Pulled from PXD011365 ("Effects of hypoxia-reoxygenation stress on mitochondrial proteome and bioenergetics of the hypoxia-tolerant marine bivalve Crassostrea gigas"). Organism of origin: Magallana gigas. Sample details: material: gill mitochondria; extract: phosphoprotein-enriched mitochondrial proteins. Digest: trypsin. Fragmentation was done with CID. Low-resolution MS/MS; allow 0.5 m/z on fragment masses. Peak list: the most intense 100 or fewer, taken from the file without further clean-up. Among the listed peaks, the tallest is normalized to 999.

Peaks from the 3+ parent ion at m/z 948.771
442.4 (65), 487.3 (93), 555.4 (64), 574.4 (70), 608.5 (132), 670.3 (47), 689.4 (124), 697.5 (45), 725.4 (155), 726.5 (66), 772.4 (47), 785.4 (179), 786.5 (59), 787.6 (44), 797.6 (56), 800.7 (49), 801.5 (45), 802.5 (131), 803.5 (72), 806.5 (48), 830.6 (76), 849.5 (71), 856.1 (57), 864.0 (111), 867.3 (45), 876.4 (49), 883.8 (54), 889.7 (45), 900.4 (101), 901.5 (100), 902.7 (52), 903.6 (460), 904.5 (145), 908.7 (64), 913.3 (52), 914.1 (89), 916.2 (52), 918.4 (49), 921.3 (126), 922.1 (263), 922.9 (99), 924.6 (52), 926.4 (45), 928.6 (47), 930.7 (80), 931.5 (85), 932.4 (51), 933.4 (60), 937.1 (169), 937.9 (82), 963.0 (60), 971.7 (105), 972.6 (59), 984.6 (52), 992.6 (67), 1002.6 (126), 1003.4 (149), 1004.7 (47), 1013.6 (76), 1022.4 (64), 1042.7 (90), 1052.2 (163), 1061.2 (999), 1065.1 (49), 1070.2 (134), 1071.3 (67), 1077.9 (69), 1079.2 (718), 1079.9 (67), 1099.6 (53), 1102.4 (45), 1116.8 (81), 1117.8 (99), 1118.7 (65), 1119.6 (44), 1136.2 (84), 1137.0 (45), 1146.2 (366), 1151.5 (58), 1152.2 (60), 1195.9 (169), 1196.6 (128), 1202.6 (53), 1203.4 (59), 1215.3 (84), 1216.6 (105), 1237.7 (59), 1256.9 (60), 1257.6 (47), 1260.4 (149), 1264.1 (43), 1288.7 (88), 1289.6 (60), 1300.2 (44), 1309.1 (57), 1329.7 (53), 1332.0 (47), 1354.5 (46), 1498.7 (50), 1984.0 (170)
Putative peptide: [Acetyl]-SEIDSNPFADPQTANPFADPSVQQAR
Conf.: very likely, 90%
Modified residues: acetylation on the N-terminus; Monoisotopic mass: 2843.2998 Da; Precursor neutral mass: 2843.291 Da; Order taken from the database: S1-D4, N6-A9, D10-A14, N15-F17, P20-Q24, A25-R26
Peak annotations:
- 1079.2: y20++ or b20++
- 785.4: y7
- 1003.4: b9
- 1070.2: y20-H2O++ or b20-H2O++
- 608.5: y11++ or b11++
- 921.3: y17++
- 864.0: b16++ or y16++
- 971.7: y9
- 900.4: y8
- 487.3: b4
- 1136.2: y21++
- 937.9: b17++
- 574.4: b5
- 972.6: y9 isotope
- 786.5: y7 isotope
- 1329.7: y12
- 1300.2: b24++